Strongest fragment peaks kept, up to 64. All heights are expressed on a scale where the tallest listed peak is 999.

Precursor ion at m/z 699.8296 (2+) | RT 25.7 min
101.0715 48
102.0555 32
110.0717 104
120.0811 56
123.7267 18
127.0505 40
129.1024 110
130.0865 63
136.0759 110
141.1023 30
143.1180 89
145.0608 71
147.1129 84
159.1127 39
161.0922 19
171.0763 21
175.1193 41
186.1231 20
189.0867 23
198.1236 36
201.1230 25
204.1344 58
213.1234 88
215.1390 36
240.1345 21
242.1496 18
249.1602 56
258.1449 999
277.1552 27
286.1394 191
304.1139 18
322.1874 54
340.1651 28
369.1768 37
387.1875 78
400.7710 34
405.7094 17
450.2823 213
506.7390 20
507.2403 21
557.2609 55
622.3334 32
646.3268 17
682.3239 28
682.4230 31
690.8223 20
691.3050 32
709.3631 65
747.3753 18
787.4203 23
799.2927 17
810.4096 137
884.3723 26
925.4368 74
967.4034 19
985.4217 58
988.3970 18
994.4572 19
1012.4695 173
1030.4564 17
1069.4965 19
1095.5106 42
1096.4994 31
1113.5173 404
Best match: D[+57.0215]ITSDTSGDFRK (0.35) / [+57.0215]-DITSDTSGDFRK (0.30)
The peaks do not settle the modification site.
Labelled peaks for the first candidate:
101.0715 48 unknown
102.0555 32 unknown
110.0717 104 unknown
120.0811 56 immonium F
123.7267 18 unknown
127.0505 40 unknown
129.1024 110 y1-H2O
130.0865 63 y1-NH3
136.0759 110 unknown
141.1023 30 unknown
143.1180 89 unknown
145.0608 71 a1
147.1129 84 y1
159.1127 39 unknown
161.0922 19 TS-CO internal
171.0763 21 TS-H2O internal
175.1193 41 unknown
186.1231 20 unknown
189.0867 23 TS internal
198.1236 36 unknown
201.1230 25 unknown
204.1344 58 unknown
213.1234 88 unknown
215.1390 36 IT internal
240.1345 21 unknown
242.1496 18 unknown
249.1602 56 unknown
258.1449 999 a2
277.1552 27 unknown
286.1394 191 b2
304.1139 18 TSD internal
322.1874 54 unknown
340.1651 28 unknown
369.1768 37 b3-H2O
387.1875 78 b3
400.7710 34 unknown
405.7094 17 y7(2+)
450.2823 213 y3
506.7390 20 y9(2+)
507.2403 21 y9(2+) 13C
557.2609 55 y10(2+)
622.3334 32 y5
646.3268 17 unknown
682.3239 28 unknown
682.4230 31 unknown
690.8223 20 prec-H2O(2+)
691.3050 32 unknown
709.3631 65 y6
747.3753 18 unknown
787.4203 23 unknown
799.2927 17 unknown
810.4096 137 y7
884.3723 26 unknown
925.4368 74 y8
967.4034 19 unknown
985.4217 58 unknown
988.3970 18 unknown
994.4572 19 y9-H2O
1012.4695 173 y9
1030.4564 17 unknown
1069.4965 19 unknown
1095.5106 42 y10-H2O
1096.4994 31 y10-NH3
1113.5173 404 y10

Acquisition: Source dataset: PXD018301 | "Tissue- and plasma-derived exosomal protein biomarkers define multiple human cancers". The study's record names Homo sapiens and Mus musculus. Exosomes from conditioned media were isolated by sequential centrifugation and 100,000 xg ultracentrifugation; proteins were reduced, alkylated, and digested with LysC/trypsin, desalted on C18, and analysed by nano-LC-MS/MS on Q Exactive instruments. The sample: strain: 4T1 (breast cancer cell line); material: exosomes from cell culture supernatant; extract: sequential ultracentrifugation, tryptic digest. Proteolysis was carried out with trypsin. Fragmentation was done with HCD.